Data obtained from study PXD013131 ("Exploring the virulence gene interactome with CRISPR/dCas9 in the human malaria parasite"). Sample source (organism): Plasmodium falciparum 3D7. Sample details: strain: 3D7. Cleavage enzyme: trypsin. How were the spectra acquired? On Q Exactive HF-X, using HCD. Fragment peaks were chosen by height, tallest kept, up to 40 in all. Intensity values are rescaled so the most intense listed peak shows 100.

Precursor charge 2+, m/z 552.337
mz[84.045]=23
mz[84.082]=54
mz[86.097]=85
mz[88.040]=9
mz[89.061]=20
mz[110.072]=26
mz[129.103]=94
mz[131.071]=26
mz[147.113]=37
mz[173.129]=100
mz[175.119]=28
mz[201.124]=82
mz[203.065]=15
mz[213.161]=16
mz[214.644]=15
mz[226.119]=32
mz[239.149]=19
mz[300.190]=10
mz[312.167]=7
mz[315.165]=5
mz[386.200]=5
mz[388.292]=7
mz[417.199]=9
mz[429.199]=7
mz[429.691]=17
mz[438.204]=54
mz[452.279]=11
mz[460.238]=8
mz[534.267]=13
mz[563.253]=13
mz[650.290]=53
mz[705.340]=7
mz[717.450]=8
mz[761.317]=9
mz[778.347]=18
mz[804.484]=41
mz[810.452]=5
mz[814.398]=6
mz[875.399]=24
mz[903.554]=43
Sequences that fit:
1. SLVSSEIIKK (very strong, 99%)
PTMs: none
Molecular formula: C49H90N12O16
Share of listed intensity explained: 57%
Bonds covered: 5 of 9
Protein match: E1 ubiquitin-activating enzyme (PF3D7_1225800, Q8I5F9)
Species: Plasmodium falciparum
Neutral mass: 1102.659 Da
What each peak is: 84.045 -> E-18 immonium, 84.082 -> K-17 immonium, 86.097 -> L/I immonium, 129.103 -> y1-18, 147.113 -> y1, 173.129 -> a2, 201.124 -> b2, 300.190 -> b3, 388.292 -> y3, 417.199 -> int(SSEI), 452.279 -> y8(2+), 717.450 -> y6, 804.484 -> y7, 903.554 -> y8